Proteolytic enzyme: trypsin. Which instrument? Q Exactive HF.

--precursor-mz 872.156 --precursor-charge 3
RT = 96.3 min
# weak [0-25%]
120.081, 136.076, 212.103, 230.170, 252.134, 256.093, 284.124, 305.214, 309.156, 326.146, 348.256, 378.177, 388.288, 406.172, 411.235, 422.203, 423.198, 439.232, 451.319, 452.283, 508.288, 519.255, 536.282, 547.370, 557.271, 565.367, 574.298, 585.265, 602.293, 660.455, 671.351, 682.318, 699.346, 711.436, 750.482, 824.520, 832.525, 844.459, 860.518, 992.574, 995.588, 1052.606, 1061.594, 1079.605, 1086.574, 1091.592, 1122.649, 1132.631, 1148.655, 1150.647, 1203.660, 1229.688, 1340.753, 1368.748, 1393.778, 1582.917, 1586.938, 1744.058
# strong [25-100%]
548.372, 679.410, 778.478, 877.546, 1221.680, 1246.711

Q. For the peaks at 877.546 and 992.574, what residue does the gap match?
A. The peaks are 115.028 apart, matching aspartate (D) with residue mass 115.027.

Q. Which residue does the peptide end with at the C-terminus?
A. That is lysine (K).

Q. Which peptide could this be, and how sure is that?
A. [TMTpro]-FLNVVDSAAFPPGGNLYPK[TMTpro]
Match probability: 99%

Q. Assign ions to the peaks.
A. 120.081 immonium F, 136.076 immonium Y, 212.103 internal PGG, 252.134 internal PPG, 305.214 tag ion, 309.156 internal PPGG, 326.146 internal PGGN, 423.198 internal PPGGN, 439.232 internal PGGNL, 451.319 y1, 452.283 b1, 536.282 internal PPGGNL, 548.372 y2, 565.367 b2, 602.293 internal PGGNLY, 679.410 b3, 711.436 y3, 750.482 a4, 778.478 b4, 824.520 y4, 860.518 b5-NH3, 877.546 b5, 992.574 b6, 995.588 y6, 1052.606 y7, 1061.594 b7-H2O, 1079.605 b7, 1122.649 a8, 1132.631 b8-H2O, 1150.647 b8, 1203.660 b9-H2O, 1221.680 b9, 1229.688 y9-NH3, 1246.711 y9, 1340.753 a10, 1368.748 b10, 1393.778 y10

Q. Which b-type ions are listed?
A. b1, b2, b3, b4, b5, b6, b7, b8, b9 and b10.